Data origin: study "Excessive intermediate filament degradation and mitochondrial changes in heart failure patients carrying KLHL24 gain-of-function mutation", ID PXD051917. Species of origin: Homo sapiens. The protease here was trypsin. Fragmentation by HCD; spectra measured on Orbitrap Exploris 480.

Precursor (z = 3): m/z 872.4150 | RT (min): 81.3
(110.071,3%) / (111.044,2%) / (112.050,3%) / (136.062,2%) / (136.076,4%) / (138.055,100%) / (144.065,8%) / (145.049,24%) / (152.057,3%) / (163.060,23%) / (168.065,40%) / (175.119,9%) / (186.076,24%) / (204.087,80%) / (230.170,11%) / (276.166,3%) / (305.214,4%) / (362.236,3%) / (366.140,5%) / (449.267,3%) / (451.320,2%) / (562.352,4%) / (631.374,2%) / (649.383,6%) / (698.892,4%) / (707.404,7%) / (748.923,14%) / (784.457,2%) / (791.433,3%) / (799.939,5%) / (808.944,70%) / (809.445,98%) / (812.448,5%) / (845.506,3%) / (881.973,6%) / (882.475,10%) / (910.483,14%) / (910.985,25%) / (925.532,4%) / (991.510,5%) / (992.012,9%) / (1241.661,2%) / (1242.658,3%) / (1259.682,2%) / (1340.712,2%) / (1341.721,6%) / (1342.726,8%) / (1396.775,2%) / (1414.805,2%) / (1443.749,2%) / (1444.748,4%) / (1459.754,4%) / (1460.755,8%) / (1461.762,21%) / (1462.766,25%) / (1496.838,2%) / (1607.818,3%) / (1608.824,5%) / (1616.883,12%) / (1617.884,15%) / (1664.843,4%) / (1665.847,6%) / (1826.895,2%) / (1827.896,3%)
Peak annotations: 175.12 -> y1 +R, 276.17 -> y2 +T, 362.24 -> b1 +(+304.21)-G, 449.27 -> b2 +S, 562.35 -> b3 +L, 649.38 -> b4 +S, 812.45 -> b5 +Y, 925.53 -> b6 +L, 631.37 -> b4-H2O, 784.46 -> a5, 138.06 -> HexNAc fragment oxonium, 144.07 -> HexNAc fragment oxonium, 168.07 -> HexNAc-2H2O oxonium, 186.08 -> HexNAc-H2O oxonium, 204.09 -> HexNAc oxonium, 366.14 -> HexHexNAc oxonium, 707.40 -> Y0++, 808.94 -> Y1++, 881.97 -> Y1+Fuc++, 910.48 -> Y2++, 991.51 -> Y3++, 1616.88 -> Y1, 136.08 -> immonium Y, 305.21 -> cleaved tag, 809.45 -> Y1++ isotope, 882.48 -> Y1+Fuc++ isotope, 910.99 -> Y2++ isotope, 992.01 -> Y3++ isotope, 1617.88 -> Y1 isotope
Candidate sequences:
1. (+304.21)-GSLSYLN(+1200.43)VTR picked at isotope +1, 0.90
Monoisotopic mass: 2613.2228 Da; Cleavages seen: 8 of 9; Source protein: Cathepsin D (CTSD, P07339); Residues: 257-266; Protein's organism: Homo sapiens; Precursor neutral mass: 2614.223 Da (M+1 peak)